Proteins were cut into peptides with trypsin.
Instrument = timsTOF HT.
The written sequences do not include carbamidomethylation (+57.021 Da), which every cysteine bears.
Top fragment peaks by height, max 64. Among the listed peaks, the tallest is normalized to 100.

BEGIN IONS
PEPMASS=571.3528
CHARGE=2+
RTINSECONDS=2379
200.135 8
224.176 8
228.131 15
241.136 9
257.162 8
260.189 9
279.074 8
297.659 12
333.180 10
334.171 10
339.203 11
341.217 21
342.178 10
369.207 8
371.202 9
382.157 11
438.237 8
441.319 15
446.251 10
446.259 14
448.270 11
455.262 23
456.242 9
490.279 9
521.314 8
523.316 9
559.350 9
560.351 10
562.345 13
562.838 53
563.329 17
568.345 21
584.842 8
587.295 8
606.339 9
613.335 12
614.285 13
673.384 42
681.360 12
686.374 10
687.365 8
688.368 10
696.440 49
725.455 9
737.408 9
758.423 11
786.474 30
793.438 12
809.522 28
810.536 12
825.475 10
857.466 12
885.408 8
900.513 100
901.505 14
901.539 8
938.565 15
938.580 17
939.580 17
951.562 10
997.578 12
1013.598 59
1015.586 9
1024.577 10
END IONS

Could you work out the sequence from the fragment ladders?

A precursor at m/z 571.3528 with charge 2+ means a neutral mass of 1140.691 Da.

y series, C-terminal end first, starting from the mass of water plus a proton (19.018):
y(n) 333.180: +314.162 = a gap that may be K + W (this step gives no order)
y(n) 446.259: +113.079 = L/I
y(n) 559.350: +113.091 = L/I
y(n) 673.384: +114.034 = N
y(n) 786.474: +113.090 = L/I
y(n) 900.513: +114.039 = N
y(n) 1013.598: +113.085 = L/I
Intact peptide (MH+) less the final y ion: 128.10 = K

The b series goes from the N-terminus, and its starting value is a proton (1.007):
b(n) 696.440: +695.433 = a gap, left open
b(n) 809.522: +113.082 = L/I
b(n) 938.565: +129.043 = E
From: last b ion; to: whole peptide (MH+ - H2O); difference: 185.12 = a gap that may be G + K (this step gives no order)

Sequence with mass gaps: KLNLNLLE[gap 185.12]. L stands for leucine or isoleucine, which have the same mass.

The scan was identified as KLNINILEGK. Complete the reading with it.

185.12: GK, 185.116 by calculation
Calculated mass 1140.687 Da; observed 1140.691 Da.

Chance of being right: 99%
Matched peaks:
b2-18: 224.176
y3: 333.180
b3-17: 339.203
internal LNI: 341.217
internal NIN: 342.178
y4: 446.259
internal LNIN: 455.262
y5: 559.350
precursor-18^2+: 562.345
precursor-17^2+: 562.838
y6: 673.384
b6: 696.440
y7: 786.474
b7: 809.522
y8: 900.513
b8: 938.565
y9: 1013.598